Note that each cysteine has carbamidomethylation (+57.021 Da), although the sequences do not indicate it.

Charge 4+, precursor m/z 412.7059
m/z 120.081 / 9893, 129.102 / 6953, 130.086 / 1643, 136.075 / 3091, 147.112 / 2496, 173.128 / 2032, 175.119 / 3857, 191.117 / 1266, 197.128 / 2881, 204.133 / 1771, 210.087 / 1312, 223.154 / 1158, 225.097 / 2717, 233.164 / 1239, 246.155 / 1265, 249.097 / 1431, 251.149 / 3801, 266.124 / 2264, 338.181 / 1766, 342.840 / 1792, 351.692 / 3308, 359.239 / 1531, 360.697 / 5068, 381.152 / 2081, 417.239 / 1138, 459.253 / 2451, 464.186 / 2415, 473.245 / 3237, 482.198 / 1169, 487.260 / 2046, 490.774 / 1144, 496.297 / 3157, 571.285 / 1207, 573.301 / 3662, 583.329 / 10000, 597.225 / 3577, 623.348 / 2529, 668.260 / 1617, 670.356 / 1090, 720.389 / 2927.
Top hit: HQDTDAFLHSHLAR
Posterior probability: 0.99
Precursor error: +1.9 ppm
Share of listed intensity explained: 61%
Backbone bonds with an ion: 12 of 13
From protein: Dolichyl-phosphate-mannose--protein mannosyltransferase 4 (PMT4, P46971)
Observed mass: 1646.794 Da
Fragment matches:
m/z 583.329: y5
m/z 120.081: F immonium
m/z 360.697: y6(2+)
m/z 175.119: y1
m/z 251.149: internal LH
m/z 597.225: b5
m/z 351.692: y6-H2O(2+)
m/z 496.297: y4
m/z 720.389: y6
m/z 225.097: internal HS
m/z 464.186: b4-H2O
m/z 266.124: b2
m/z 381.152: b3
m/z 338.181: internal LHS
m/z 668.260: b6
m/z 359.239: y3
m/z 249.097: b2-NH3
m/z 246.155: y2
m/z 482.198: b4
m/z 223.154: internal LH-CO
m/z 490.774: y8(2+)
m/z 417.239: y7(2+)

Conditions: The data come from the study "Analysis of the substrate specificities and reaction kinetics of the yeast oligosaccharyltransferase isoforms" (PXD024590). Organism of origin: Saccharomyces cerevisiae. Immunopurified OST complexes (Ost4-1D4 tag) digested by FASP with trypsin; for site occupancy, peptides deglycosylated with EndoH; C18 ZipTip desalting; nanoLC C18 on Q Exactive, HCD data-dependent MS/MS (400–2000 m/z for occupancy, 800–2000 m/z for glycoprofiling). Conditions of this sample: strain: BY4742 derivative; material: purified oligosaccharyltransferase complex; genotype: OST3 complex only (ost6 deletion, OST3 overexpression, OST4-1D4 tag); extract: tryptic peptides, EndoH deglycosylated. Digest: trypsin. Recorded with HCD fragmentation (instrument: Q Exactive).